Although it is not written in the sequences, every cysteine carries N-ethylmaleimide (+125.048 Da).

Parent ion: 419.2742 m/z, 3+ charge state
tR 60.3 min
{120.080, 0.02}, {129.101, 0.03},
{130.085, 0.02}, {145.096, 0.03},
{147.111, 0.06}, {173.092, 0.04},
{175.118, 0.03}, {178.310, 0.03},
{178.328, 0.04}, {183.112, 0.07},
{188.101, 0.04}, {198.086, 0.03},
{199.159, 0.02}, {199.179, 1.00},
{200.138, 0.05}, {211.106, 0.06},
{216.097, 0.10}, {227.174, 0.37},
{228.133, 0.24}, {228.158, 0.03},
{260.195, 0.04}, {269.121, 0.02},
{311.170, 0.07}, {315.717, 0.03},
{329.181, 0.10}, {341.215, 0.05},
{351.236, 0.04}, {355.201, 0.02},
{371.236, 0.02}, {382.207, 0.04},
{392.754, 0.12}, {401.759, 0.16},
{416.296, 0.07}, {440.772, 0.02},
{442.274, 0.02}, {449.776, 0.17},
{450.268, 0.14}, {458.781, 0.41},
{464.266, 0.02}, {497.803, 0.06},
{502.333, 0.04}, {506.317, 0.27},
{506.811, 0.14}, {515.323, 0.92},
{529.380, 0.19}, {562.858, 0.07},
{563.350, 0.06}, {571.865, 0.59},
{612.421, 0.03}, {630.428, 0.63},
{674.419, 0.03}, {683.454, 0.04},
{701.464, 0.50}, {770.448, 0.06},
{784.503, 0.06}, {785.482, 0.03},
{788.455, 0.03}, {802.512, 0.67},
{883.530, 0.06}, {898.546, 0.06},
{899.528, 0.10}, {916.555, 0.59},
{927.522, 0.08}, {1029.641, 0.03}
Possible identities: {"ILLNTATLRLK": "99%"}
Formula: C57H106N16O15
Calculated monoisotopic mass: 1254.8024 Da
Explained intensity: 92%
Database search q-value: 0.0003
Precursor neutral mass: 1254.801 Da
Order not fixed by the main ion series: none
Fragment matches: y1-H2O at 129.10, y1-NH3 at 130.09, internal TA-CO at 145.10, y1 at 147.11, internal TA at 173.09, internal NT-CO at 188.10, internal NT-H2O at 198.09, a2 at 199.18, y3-NH3²⁺ at 200.14, internal NT at 216.10, b2 at 227.17, internal LN at 228.13, y2 at 260.20, internal LNT-H2O at 311.17, y5²⁺ at 315.72, internal LNT at 329.18, internal LLN at 341.22, y6²⁺ at 351.24, internal TLR at 371.24, y7-H2O²⁺ at 392.75, y7²⁺ at 401.76, y3 at 416.30, internal ATLR at 442.27, y8-H2O²⁺ at 449.78, y8-NH3²⁺ at 450.27, y8²⁺ at 458.78, y9-H2O²⁺ at 506.32, y9-NH3²⁺ at 506.81, y9²⁺ at 515.32, y4 at 529.38, y10-H2O²⁺ at 562.86, y10-NH3²⁺ at 563.35, y10²⁺ at 571.87, y5-H2O at 612.42, y5 at 630.43, y6-H2O at 683.45, y6 at 701.46, y7-H2O at 784.50, y7-NH3 at 785.48, y7 at 802.51, y8-H2O at 898.55, y8-NH3 at 899.53, y8 at 916.56, y9 at 1029.64

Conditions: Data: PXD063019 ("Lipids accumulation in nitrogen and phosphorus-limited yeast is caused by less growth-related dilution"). Organisms in this study: Yarrowia lipolytica and Rhodotorula toruloides. Recorded for this sample: strain: IFO0880; material: cells; method: label-free data-dependent acquisition, Orbitrap Fusion Lumos. Digestion was done with trypsin. Fragmentation by HCD.